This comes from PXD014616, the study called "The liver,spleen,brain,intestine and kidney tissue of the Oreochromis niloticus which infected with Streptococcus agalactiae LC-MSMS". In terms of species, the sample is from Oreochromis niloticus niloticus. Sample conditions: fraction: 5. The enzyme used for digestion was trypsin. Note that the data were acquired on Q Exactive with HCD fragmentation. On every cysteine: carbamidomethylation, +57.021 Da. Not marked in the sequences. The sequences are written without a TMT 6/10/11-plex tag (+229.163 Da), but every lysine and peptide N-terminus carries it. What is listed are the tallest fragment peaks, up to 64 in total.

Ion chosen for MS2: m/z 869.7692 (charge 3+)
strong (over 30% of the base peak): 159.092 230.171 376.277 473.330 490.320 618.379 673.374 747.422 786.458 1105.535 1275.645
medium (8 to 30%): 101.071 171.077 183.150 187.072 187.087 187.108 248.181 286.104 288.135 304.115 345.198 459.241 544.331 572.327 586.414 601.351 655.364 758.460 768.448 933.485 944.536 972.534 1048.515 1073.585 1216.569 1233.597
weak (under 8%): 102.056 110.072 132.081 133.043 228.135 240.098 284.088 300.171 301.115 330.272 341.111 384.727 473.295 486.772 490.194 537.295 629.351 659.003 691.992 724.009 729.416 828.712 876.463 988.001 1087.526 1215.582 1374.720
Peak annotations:
101.07,immonium Q
102.06,immonium E
159.09,immonium W
187.07,int(GE)
228.14,int(NL)
230.17,tag ion
286.10,int(TSD-H2O)
288.14,int(WT)
300.17,int(LW)
301.12,int(QGD)
304.12,int(TSD)
345.20,b1
376.28,y1
459.24,b2
473.30,y2-NH3
490.19,int(WTSD)
490.32,y2
544.33,a3
572.33,b3
601.35,y3-NH3
618.38,y3
655.36,b4-H2O
673.37,b4
729.42,y4-H2O
747.42,y4
758.46,a5
768.45,b5-H2O
786.46,b5
876.46,y5
933.49,y6
972.53,b6
1048.52,y7
1073.59,b7
1087.53,y8-H2O
1105.54,y8
1215.58,y9-H2O
1216.57,y9-NH3
1233.60,y9
1275.65,b9
1374.72,b10
Best candidate: DNLTLWTSDVQGDGEEQNK (almost certain)
Elemental formula: C105[13C]8H177N27[15N]2O41 | Bonds covered: 17 of 18 | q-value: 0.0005 | Taxon: Oreochromis niloticus